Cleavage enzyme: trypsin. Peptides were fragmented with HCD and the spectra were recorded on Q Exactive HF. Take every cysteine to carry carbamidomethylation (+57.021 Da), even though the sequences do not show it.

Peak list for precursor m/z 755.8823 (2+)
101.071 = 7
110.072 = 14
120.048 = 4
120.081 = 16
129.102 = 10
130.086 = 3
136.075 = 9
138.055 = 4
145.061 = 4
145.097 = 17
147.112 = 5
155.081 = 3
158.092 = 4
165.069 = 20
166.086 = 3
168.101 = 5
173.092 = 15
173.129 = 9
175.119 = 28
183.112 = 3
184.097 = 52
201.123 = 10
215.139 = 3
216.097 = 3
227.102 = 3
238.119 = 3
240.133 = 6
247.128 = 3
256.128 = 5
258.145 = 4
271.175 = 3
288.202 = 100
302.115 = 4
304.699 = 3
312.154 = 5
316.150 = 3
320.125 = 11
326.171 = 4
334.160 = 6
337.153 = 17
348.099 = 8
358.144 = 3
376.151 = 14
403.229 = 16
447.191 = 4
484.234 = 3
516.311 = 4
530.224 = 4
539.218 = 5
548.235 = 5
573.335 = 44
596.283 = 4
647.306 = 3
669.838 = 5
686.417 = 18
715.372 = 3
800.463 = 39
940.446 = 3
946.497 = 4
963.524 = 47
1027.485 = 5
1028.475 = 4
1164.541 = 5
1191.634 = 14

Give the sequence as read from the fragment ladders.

The uncharged mass of the precursor at m/z 755.8823 (2+) is 1509.750 Da.

We read the y series from the C-terminus, starting from water plus a proton (19.018):
y1 175.119: +156.101 = R
y2 288.202: +113.083 = L/I
y3 403.229: +115.027 = D
y4 516.311: +113.082 = L/I
y5 573.335: +57.024 = G
y6 686.417: +113.082 = L/I
y7 800.463: +114.046 = N
y8 963.524: +163.061 = Y
y(n) 1191.634: +228.110 = a gap that could be D + L/I, or E + V, or M + P
MH+ exceeds the last y ion by 319.12, corresponding to a stretch of undetermined residues

The b series is read from the N-terminus and starts from a proton (1.007):
b2 173.092: +172.085 = a gap that could be A + T
b3 320.125: +147.033 = M(+15.99)
b(n) 548.235: +228.110 = a gap that could be D + L/I, or E + V, or M + P

From these steps alone: <172.085>M[Oxidation]<228.110>YNLGLDLR. Mass does not tell L from I, so L stands for either.

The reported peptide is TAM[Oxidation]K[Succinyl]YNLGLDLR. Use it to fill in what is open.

TA weighs 172.085, for the gap of 172.085.
K[Succinyl] weighs 228.111, for the gap of 228.110.
The whole peptide comes to 1509.750 Da, against 1509.750 measured.

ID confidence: very strong
Fragment ions: 136.075 immonium Y, 145.097 a2+, 155.081 b2-H2O+, 158.092 y1-NH3+, 173.092 b2+, 175.119 y1+, 256.128 b3-CH4SO+, 271.175 y2-NH3+, 288.202 y2+, 302.115 b3-H2O+, 320.125 b3+, 376.151 int M[Oxidation]K[Succinyl], 403.229 y3+, 447.191 int AM[Oxidation]K[Succinyl], 516.311 y4+, 530.224 b4-H2O+, 539.218 int M[Oxidation]K[Succinyl]Y, 548.235 b4+, 573.335 y5+, 647.306 b5-CH4SO+, 669.838 y10++, 686.417 y6+, 800.463 y7+, 946.497 y8-NH3+, 963.524 y8+, 1191.634 y9+